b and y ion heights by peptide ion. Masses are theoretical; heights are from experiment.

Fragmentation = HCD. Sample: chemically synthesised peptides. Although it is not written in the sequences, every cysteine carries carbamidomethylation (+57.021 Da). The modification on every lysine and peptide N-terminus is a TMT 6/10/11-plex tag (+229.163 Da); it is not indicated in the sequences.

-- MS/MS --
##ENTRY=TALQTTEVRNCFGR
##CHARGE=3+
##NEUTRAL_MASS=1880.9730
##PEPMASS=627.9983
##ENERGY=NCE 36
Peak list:
x=175.119 y=45 y1
x=232.140 y=8 y2
x=331.218 y=17 b1
x=379.209 y=10 y3
x=402.255 y=45 b2
x=454.730 y=100 y7²⁺
x=515.339 y=57 b3
x=539.240 y=12 y4
x=615.356 y=8 b9²⁺
x=620.299 y=5 y10²⁺
x=643.398 y=40 b4
x=653.282 y=31 y5
x=672.378 y=7 b10²⁺
x=684.328 y=8 y11²⁺
x=740.870 y=17 y12²⁺
x=744.445 y=14 b5
x=752.393 y=14 b11²⁺
x=776.388 y=24 y13²⁺
x=825.927 y=7 b12²⁺
x=845.493 y=11 b6
x=854.438 y=34 b13²⁺
x=974.536 y=29 b7

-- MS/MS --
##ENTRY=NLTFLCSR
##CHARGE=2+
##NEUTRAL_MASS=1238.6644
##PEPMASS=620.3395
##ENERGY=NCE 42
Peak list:
x=175.119 y=97 y1
x=262.151 y=28 y2
x=344.213 y=100 b1
x=422.182 y=19 y3
x=457.297 y=49 b2
x=535.266 y=21 y4
x=558.345 y=93 b3
x=682.334 y=23 y5
x=705.413 y=90 b4
x=783.382 y=23 y6
x=818.497 y=29 b5
x=896.466 y=20 y7
x=978.528 y=4 b6

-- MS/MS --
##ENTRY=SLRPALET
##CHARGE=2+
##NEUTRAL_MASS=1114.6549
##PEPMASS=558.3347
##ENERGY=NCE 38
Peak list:
x=120.066 y=17 y1
x=249.108 y=5 y2
x=317.202 y=12 b1
x=342.224 y=3 b4²⁺
x=362.192 y=2 y3
x=377.742 y=22 b5²⁺
x=430.286 y=16 b2
x=434.284 y=21 b6²⁺
x=498.806 y=100 b7²⁺
x=530.282 y=15 y5
x=586.387 y=12 b3
x=683.440 y=2 b4
x=686.383 y=3 y6
x=754.477 y=3 b5
x=799.467 y=7 y7
x=867.561 y=3 b6
x=996.604 y=4 b7

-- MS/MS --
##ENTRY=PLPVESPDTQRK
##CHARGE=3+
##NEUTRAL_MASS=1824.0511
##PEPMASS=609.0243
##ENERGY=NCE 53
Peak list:
x=327.223 y=10 b1
x=376.276 y=58 y1
x=381.245 y=12 y4²⁺
x=440.307 y=100 b2
x=487.285 y=2 y6²⁺
x=532.377 y=3 y2
x=537.360 y=6 b3
x=636.428 y=10 b4
x=761.483 y=10 y4
x=765.471 y=6 b5
x=973.563 y=3 y6
x=1060.595 y=3 y7

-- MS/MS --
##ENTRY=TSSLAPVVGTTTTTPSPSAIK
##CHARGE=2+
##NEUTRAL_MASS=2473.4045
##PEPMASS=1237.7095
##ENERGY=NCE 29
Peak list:
x=331.218 y=6 b1
x=376.276 y=30 y1
x=418.250 y=5 b2
x=489.360 y=9 y2
x=505.282 y=14 b3
x=560.397 y=7 y3
x=618.366 y=38 b4
x=689.403 y=100 b5
x=744.482 y=25 y5
x=786.456 y=5 b6
x=831.514 y=3 y6
x=885.524 y=24 b7
x=893.512 y=5 y16²⁺
x=928.567 y=60 y7
x=929.030 y=1 y17²⁺
x=984.593 y=31 b8
x=1029.614 y=15 y8
x=1041.614 y=7 b9
x=1130.662 y=10 y9
x=1142.662 y=8 b10
x=1231.710 y=8 y10
x=1243.710 y=5 b11
x=1332.757 y=9 y11
x=1344.757 y=5 b12
x=1433.805 y=5 y12
x=1445.805 y=6 b13
x=1490.826 y=27 y13
x=1546.853 y=13 b14
x=1589.895 y=10 y14
x=1688.963 y=1 y15
x=1730.937 y=4 b16
x=1786.016 y=26 y16
x=1857.053 y=6 y17

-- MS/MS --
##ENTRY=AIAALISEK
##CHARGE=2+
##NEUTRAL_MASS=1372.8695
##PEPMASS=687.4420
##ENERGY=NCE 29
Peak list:
x=301.207 y=80 b1
x=376.276 y=56 y1
x=414.291 y=89 b2
x=485.328 y=66 b3
x=505.318 y=29 y2
x=556.366 y=56 b4
x=592.350 y=97 y3
x=669.450 y=100 b5
x=705.434 y=75 y4
x=782.534 y=74 b6
x=818.518 y=51 y5
x=869.566 y=25 b7
x=889.556 y=54 y6
x=960.593 y=89 y7
x=998.608 y=34 b8
x=1073.677 y=64 y8

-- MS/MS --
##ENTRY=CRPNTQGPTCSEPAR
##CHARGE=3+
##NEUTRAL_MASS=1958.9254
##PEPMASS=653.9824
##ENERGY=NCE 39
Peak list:
x=175.119 y=61 y1
x=273.655 y=12 b2²⁺
x=343.209 y=86 y3
x=379.202 y=5 b4²⁺
x=390.201 y=4 b1
x=429.726 y=6 b5²⁺
x=459.211 y=10 y8²⁺
x=472.251 y=10 y4
x=487.722 y=6 y9²⁺
x=493.756 y=21 b6²⁺
x=522.266 y=21 b7²⁺
x=546.302 y=6 b2
x=559.283 y=19 y5
x=570.793 y=4 b8²⁺
x=621.317 y=18 b9²⁺
x=701.332 y=24 b10²⁺
x=719.314 y=21 y6
x=744.848 y=26 b11²⁺
x=809.369 y=100 b12²⁺
x=820.362 y=17 y7
x=857.896 y=13 b13²⁺
x=893.414 y=28 b14²⁺
x=917.415 y=25 y8
x=974.436 y=35 y9
x=986.504 y=5 b6
x=1043.525 y=5 b7
x=1414.638 y=6 y13

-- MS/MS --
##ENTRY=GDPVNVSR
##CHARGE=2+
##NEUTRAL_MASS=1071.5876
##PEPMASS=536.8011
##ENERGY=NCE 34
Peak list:
x=175.119 y=22 y1
x=262.151 y=1 y2
x=287.192 y=2 b1
x=361.219 y=1 y3
x=402.219 y=100 b2
x=475.262 y=2 y4
x=499.271 y=4 b3
x=598.340 y=9 b4
x=671.383 y=87 y6
x=712.383 y=14 b5
x=811.451 y=7 b6
x=898.483 y=7 b7

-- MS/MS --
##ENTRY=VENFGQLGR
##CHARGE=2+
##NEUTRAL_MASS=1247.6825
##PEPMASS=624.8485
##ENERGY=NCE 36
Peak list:
x=175.119 y=100 y1
x=232.140 y=7 y2
x=329.239 y=26 b1
x=345.224 y=4 y3
x=458.281 y=25 b2
x=473.283 y=3 y4
x=530.305 y=14 y5
x=572.324 y=47 b3
x=677.373 y=18 y6
x=719.393 y=28 b4
x=776.414 y=46 b5
x=791.416 y=38 y7
x=904.473 y=73 b6
x=920.458 y=68 y8
x=1017.557 y=18 b7
x=1074.578 y=33 b8

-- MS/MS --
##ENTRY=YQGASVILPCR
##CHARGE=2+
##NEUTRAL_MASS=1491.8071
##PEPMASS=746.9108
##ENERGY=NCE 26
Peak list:
x=175.119 y=64 y1
x=393.234 y=100 b1
x=432.202 y=79 y3
x=521.292 y=57 b2
x=545.286 y=21 y4
x=578.314 y=7 b3
x=649.351 y=21 b4
x=658.370 y=21 y5
x=736.383 y=21 b5
x=757.439 y=14 y6
x=835.451 y=36 b6
x=844.471 y=14 y7
x=948.535 y=50 b7
x=972.530 y=50 y9
x=1061.619 y=86 b8
x=1100.588 y=50 y10
x=1318.703 y=14 b10